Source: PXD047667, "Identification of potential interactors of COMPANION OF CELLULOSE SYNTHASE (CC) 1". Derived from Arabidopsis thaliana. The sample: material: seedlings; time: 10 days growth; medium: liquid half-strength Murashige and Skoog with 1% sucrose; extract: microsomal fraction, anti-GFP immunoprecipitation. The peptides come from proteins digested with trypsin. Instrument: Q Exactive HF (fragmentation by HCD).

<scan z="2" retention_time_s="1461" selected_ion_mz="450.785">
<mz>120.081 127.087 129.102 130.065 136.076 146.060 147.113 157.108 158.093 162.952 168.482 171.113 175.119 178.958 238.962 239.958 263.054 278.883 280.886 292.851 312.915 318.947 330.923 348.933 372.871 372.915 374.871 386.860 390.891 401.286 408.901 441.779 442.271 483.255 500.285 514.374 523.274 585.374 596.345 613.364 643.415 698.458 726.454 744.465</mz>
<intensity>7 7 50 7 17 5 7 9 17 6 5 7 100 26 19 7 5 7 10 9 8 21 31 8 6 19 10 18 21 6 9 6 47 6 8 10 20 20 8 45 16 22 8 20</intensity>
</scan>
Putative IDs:
- RTEIIIR | 0.99
Calculated monoisotopic mass: 899.5553 Da
Matched intensity: 48%
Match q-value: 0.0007
Precursor neutral mass: 899.555 Da
Specificity: one end was not made by the enzyme
Annotated peaks: y(1) (175.12); parent-NH3(2+) (442.27); b(5) (613.36); a(6) (698.46); a(5) (585.37); y(6) (744.47); y(1)-NH3 (158.09); y(5) (643.42); y(4) (514.37); y(1)-H2O (157.11); b(6) (726.45); b(4) (500.29); b(5)-NH3 (596.35); b(4)-NH3 (483.26); parent-H2O(2+) (441.78); y(3) (401.29)